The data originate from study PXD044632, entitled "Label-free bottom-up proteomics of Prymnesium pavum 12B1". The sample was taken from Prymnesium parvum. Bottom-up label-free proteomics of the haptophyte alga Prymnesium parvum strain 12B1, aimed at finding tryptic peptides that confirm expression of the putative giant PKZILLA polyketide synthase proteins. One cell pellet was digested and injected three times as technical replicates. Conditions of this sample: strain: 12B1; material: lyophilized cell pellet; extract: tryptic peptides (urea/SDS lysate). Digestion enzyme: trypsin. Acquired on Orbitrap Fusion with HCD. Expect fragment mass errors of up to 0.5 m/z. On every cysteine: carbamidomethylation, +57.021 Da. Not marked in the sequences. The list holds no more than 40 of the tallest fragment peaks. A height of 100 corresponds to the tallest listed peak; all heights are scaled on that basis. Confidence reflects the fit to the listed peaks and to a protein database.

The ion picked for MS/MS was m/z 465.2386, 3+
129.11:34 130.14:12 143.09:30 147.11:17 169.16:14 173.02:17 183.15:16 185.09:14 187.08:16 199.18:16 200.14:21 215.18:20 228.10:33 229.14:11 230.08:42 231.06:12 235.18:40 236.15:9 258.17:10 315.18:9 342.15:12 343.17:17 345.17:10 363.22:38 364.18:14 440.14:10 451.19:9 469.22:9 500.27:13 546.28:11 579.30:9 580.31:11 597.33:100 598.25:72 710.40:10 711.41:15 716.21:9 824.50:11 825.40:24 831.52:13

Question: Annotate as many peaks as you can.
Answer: [(597.33, "y5"), (363.22, "y3"), (129.11, "b2"), (228.10, "b3"), (200.14, "a3"), (147.11, "y1"), (343.17, "b4"), (364.18, "y3 iso1"), (500.27, "y4"), (580.31, "y5-NH3"), (824.50, "y7"), (258.17, "y2-H2O"), (710.40, "y6"), (345.17, "y3-H2O"), (579.30, "y5-H2O"), (315.18, "a4"), (469.22, "y8++")]

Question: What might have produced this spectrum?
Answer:
- GAVDGGLNIPHSEK [99%]

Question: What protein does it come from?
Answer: Large ribosomal subunit protein uL18 C-terminal eukaryotes domain-containing protein (AB1Y20_023237, A0AB34JFM4), residues 164 to 177.

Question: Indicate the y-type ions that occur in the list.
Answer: y1, y3, y4, y5, y6, y7 and y8.

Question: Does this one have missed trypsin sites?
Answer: No.

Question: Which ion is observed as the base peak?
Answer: m/z 597.33: y5, the last 5 residues (PHSEK), charge 1+.